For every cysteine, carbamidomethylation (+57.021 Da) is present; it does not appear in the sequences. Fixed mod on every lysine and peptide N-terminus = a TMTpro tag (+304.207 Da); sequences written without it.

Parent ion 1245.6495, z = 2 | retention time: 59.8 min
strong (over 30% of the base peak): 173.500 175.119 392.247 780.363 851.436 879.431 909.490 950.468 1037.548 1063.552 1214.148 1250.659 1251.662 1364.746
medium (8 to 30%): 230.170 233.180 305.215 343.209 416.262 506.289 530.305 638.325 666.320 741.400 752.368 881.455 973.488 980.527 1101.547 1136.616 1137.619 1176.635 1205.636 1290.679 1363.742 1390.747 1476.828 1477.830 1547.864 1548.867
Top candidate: SNCNVAIINVGAPAAGM(+15.99)NAAVR [0.99]
PTMs: oxidation on M17
Molecular formula: C97[13C]7H177N31[15N]2O33S2
Cleavages seen: 14 of 21
Protein match: ATP-dependent 6-phosphofructokinase, platelet type (Pfkp, P47860)
Protein positions: 409-430
Taxon: Rattus norvegicus
Neutral mass: 2489.284 Da
Marked peaks:
175.119 → y1
305.215 → whole tag
392.247 → b1
416.262 → y4
506.289 → b2
530.305 → y5
638.325 → a3
666.320 → b3
741.400 → y8-CH4SO
752.368 → a4
780.363 → b4
851.436 → a5
879.431 → b5
909.490 → y10-CH4SO
950.468 → b6
973.488 → y10
980.527 → y11-CH4SO
1037.548 → y12-CH4SO
1063.552 → b7
1101.547 → y12
1136.616 → y13-CH4SO
1137.619 → y13-CH4SO 13C
1176.635 → b8
1250.659 → y14-CH4SO
1251.662 → y14-CH4SO 13C
1290.679 → b9
1363.742 → y15-CH4SO
1364.746 → y15-CH4SO 13C
1476.828 → y16-CH4SO
1477.830 → y16-CH4SO 13C
1547.864 → y17-CH4SO
1548.867 → y17-CH4SO 13C

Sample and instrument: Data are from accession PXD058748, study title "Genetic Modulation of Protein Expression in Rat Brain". Sample source (organism): Rattus norvegicus. Sample details: material: whole brain. For digestion, trypsin was used. Which instrument and fragmentation? Orbitrap Fusion and HCD.